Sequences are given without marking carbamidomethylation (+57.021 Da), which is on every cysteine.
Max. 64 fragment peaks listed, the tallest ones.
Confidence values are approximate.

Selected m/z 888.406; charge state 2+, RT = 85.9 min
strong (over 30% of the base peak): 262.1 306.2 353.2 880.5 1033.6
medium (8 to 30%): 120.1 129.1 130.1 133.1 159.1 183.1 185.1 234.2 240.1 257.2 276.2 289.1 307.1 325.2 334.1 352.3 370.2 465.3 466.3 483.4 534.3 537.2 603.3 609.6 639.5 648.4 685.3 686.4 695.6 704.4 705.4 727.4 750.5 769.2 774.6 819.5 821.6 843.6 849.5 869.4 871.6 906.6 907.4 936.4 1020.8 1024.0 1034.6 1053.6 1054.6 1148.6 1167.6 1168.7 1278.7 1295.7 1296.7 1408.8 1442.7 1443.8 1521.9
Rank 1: WFFQNFSDGLSNGEK (prob. 99%)
Mods: none; Share of listed intensity explained: 31%; Backbone bonds with an ion: 9 of 14; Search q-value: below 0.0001; Residues whose order the peaks leave open: W1-F2, G9-L10, S11-G13, E14-K15
Fragment ions: 276.2 [y2+], 534.3 [y5+], 704.4 [y7+], 819.5 [y8+], 906.6 [y9+], 1053.6 [y10+], 1167.6 [y11+], 1295.7 [y12+], 648.4 [y12++], 1442.7 [y13+], 334.1 [b2+], 130.1 [y1-NH3+], 1278.7 [y12-NH3+], 1054.6 [b8-H2O+], 306.2 [a2+], 120.1 [immonium F], 907.4 [y9+ 13C], 1168.7 [y11+ 13C], 1296.7 [y12+ 13C]

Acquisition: Species of origin: Toxoplasma gondii. Cleaved with trypsin. Which instrument? Orbitrap Eclipse. Fragment masses are of low resolution, good to about 0.5 m/z.